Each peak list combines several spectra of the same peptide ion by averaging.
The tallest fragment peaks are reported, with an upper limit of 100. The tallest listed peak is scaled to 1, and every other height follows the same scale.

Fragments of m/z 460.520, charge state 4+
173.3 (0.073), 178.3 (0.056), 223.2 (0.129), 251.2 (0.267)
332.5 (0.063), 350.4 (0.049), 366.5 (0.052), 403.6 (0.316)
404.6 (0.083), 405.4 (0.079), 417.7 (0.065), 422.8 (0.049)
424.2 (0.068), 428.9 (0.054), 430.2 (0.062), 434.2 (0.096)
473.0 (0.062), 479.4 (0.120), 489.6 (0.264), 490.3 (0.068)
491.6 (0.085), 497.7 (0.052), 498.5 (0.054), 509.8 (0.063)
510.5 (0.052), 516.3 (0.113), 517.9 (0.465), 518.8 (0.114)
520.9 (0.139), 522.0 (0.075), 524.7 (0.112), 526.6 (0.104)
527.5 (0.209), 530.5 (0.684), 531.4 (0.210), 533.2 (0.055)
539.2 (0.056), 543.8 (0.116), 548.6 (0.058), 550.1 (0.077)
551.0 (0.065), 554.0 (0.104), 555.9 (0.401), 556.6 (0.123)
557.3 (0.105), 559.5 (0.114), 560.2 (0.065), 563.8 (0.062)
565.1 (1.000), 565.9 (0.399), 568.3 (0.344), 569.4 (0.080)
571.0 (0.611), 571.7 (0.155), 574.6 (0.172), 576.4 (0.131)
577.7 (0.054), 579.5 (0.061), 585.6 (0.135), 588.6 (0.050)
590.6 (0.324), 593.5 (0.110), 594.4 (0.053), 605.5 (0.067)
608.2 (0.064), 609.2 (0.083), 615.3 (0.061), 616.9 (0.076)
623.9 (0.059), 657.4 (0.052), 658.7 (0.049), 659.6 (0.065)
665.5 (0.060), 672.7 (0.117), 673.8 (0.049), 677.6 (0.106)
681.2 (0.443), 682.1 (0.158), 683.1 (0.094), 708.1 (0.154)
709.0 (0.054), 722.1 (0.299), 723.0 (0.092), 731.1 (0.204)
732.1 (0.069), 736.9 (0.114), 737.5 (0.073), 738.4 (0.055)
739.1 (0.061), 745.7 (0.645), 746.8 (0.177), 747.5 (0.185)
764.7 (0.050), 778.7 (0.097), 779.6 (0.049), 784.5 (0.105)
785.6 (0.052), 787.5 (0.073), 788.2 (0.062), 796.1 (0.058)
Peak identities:
a2 223.2
b2 251.2
y6^2 403.6
b4 479.4
b9^2 517.9
y13^3 530.5
b14^3 565.1
y14^3 568.3
y9^2 574.6
b5 593.5
b5 isotope 594.4
y11^2 681.2
y12^2 745.7
Suggested sequence: HLVENVARDYIRLLK
Confidence: high
PTMs: none
Theoretical neutral mass: 1838.0527 Da
Matched intensity: 34%
Bond coverage: 8 of 14
From protein: Probable nucleolar GTP-binding protein 1 (nog1, O94659)
Protein positions: 104-118
Residues whose order the peaks leave open: A7-D9, Y10-L14

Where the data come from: The sample was obtained from Schizosaccharomyces pombe. Frag. method: CID. MS2 resolution: low (0.5 m/z tolerance).